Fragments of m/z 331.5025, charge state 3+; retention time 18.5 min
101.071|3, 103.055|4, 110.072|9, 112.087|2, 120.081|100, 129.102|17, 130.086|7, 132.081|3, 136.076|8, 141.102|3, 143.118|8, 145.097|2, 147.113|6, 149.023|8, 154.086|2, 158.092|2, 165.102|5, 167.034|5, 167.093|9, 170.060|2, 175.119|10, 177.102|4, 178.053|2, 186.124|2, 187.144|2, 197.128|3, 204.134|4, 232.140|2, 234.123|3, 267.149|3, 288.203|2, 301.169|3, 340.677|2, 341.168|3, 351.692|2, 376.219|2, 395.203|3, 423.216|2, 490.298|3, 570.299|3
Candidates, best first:
- FFQH[Carbamidomethyl]TAGK (likely)
Measured neutral mass: 991.486 Da
Assigned peaks: y1 at 147.113, y2 at 204.134, y4 at 376.219, y5 at 570.299, y7++ at 423.216, y1-H2O at 129.102, y1-NH3 at 130.086, y2-H2O at 186.124, y6-H2O++ at 340.677, y6-NH3++ at 341.168, a2 at 267.149, a3 at 395.203, immonium Q at 101.071, immonium H at 110.072, immonium F at 120.081

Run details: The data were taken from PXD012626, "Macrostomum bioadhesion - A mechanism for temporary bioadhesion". The sample was taken from Macrostomum lignano. Sample details: strain: DV1; material: adhesive footprints. The peptides result from digestion with trypsin. Recorded with HCD fragmentation (instrument: Q Exactive).